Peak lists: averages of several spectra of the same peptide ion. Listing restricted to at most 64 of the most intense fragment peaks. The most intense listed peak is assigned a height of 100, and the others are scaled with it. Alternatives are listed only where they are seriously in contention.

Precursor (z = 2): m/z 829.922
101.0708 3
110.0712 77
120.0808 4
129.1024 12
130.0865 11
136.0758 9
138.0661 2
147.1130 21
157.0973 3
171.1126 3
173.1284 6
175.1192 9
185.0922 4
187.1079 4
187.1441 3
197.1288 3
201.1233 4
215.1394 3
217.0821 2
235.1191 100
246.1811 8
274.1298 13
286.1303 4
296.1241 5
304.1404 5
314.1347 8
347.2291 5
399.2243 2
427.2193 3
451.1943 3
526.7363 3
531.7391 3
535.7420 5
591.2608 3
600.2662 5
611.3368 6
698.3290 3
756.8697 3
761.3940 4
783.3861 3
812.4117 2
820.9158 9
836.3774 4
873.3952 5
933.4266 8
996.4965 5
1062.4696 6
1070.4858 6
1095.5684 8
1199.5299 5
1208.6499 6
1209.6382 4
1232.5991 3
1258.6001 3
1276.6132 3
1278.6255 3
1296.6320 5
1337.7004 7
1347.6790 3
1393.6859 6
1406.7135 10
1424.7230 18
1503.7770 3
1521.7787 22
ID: HPSEIVNVGDEITVK + a sodium ion in place of a proton (+21.982 Da) (site open)
How sure: 0.99
From protein: Small ribosomal subunit protein bS1 (rpsA, P0AG67)
Position in protein: 230-244
Protein's organism: Escherichia coli
Fragment matches:
immonium H	110.0712
y1-H2O	129.1024
y1-NH3	130.0865
y1	147.1130
int VG	157.0973
int TV-CO	173.1284
int PS	185.0922
int IT-CO	187.1441
int IT-H2O	197.1288
int TV	201.1233
int IT	215.1394
int SE	217.0821
b2	235.1191
y2	246.1811
int PSE-H2O	296.1241
b3-H2O	304.1404
int PSE	314.1347
y3	347.2291
int PSEI	427.2193
b4	451.1943
b11-H2O^2	591.2608
b11^2	600.2662
y5	611.3368
b13-H2O^2	698.3290
b14^2	756.8697
y14^2	761.3940
y7	783.3861
parent-H2O^2	820.9158
y9	996.4965
y10	1095.5684
b11	1199.5299
y11	1208.6499
y11+i	1209.6382
y12	1337.7004
y13-H2O	1406.7135
y13	1424.7230
y14-H2O	1503.7770
y14	1521.7787

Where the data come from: organism=Escherichia coli. Fragmentation = HCD.